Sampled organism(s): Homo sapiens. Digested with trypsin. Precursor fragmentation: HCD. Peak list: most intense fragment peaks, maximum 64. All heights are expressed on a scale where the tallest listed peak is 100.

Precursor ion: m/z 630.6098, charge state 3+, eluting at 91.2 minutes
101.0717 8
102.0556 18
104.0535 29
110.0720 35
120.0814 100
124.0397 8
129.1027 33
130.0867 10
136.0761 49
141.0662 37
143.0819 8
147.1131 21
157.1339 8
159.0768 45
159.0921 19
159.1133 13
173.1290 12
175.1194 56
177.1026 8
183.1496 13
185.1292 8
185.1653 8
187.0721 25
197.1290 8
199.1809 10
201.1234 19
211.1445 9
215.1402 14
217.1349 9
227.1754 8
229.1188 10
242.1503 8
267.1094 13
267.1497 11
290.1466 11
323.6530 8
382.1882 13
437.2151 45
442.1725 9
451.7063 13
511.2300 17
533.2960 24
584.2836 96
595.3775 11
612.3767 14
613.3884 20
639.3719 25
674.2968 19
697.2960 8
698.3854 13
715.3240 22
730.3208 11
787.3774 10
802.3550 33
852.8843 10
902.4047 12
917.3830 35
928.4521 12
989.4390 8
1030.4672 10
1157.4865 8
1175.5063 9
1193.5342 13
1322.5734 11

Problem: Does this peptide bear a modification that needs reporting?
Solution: No, none.

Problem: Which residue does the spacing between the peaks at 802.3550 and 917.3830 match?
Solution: Observed 115.0280, residue mass 115.0269, matched to aspartate (D).

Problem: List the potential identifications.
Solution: GEPFHEYLDSMFFDR
Conf.: secure
Also possible: none found

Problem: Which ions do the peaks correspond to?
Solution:
ion	m/z
imm. E	102.0556
imm. M	104.0535
imm. H	110.0720
imm. F	120.0814
imm. Y	136.0761
a2	159.0768
y1	175.1194
b2	187.0721
LD-CO internal	201.1234
LD internal	229.1188
HE internal	267.1094
y2	290.1466
PFH internal	382.1882
y3	437.2151
EPFH internal	511.2300
y4	584.2836
PFHEY internal	674.2968
b6	697.2960
y5	715.3240
y11²⁺	730.3208
PFHEYL internal	787.3774
y6	802.3550
y7	917.3830
y8	1030.4672
b10-H2O	1157.4865
b10	1175.5063
y9	1193.5342
y10	1322.5734

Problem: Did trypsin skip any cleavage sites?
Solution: No missed cleavages.